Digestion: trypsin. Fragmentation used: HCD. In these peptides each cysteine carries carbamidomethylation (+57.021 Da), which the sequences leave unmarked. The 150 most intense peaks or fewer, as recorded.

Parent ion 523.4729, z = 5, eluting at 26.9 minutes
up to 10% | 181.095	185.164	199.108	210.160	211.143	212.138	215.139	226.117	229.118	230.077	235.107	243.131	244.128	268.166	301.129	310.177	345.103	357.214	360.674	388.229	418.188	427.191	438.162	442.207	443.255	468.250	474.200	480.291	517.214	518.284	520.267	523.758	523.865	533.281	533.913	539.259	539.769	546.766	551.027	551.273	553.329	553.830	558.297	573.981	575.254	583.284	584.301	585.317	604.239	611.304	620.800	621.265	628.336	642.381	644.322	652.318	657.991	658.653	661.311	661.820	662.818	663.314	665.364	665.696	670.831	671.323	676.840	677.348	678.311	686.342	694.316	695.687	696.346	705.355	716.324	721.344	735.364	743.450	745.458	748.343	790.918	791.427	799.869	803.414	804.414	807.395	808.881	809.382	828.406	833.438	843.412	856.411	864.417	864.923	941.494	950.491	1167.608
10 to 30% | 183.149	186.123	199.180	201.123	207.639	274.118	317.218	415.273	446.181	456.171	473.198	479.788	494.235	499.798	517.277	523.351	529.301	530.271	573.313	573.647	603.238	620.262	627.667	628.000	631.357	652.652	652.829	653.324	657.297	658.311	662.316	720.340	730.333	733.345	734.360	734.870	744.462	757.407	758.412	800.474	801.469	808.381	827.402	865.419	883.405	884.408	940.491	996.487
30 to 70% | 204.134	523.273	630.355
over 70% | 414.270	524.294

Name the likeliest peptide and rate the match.
1) KDNDFIYHDRVPDLKDLDPIGK (very strong, 99%)

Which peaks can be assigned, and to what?
y2-H2O+ (186.12) | y2+ (204.13) | y4++ (207.64) | b2-H2O+ (226.12) | b2+ (244.13) | PIG internal (268.17) | y3+ (317.22) | DND internal (345.10) | DLK internal (357.21) | y4+ (414.27) | y4+ isotope (415.27) | y8++ (443.26) | b4-NH3+ (456.17) | b4+ (473.20) | b4+ isotope (474.20) | y9++ (499.80) | y5+ (529.30) | b13+++ (539.26) | y15+++ (573.31) | y15+++ isotope (573.65) | y15+++ 2nd isotope (573.98) | b5-NH3+ (603.24) | b5-NH3+ isotope (604.24) | b5+ (620.26) | b5+ isotope (621.27) | y16+++ (627.67) | y16+++ isotope (628.00) | y16+++ 2nd isotope (628.34) | y6+ (642.38) | b16+++ (657.99) | y17+++ (665.36) | y17+++ isotope (665.70) | b17+++ (695.69) | a6+ (705.36) | b6-NH3+ (716.32) | b6+ (733.35) | y7+ (757.41) | y7+ isotope (758.41) | b13-NH3++ (799.87) | b13++ (808.38) | b13++ isotope (808.88) | b13++ 2nd isotope (809.38) | b14-NH3++ (856.41) | b14++ (864.92) | b14++ isotope (865.42)

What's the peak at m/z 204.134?
The peak at m/z 204.134 comes from y2+, that is, the last 2 residues (GK), charge 1+.

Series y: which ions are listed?
y2, y3, y4, y5, y6, y7, y8, y9, y15, y16 and y17.

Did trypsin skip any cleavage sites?
3, after K1, R10 and K15.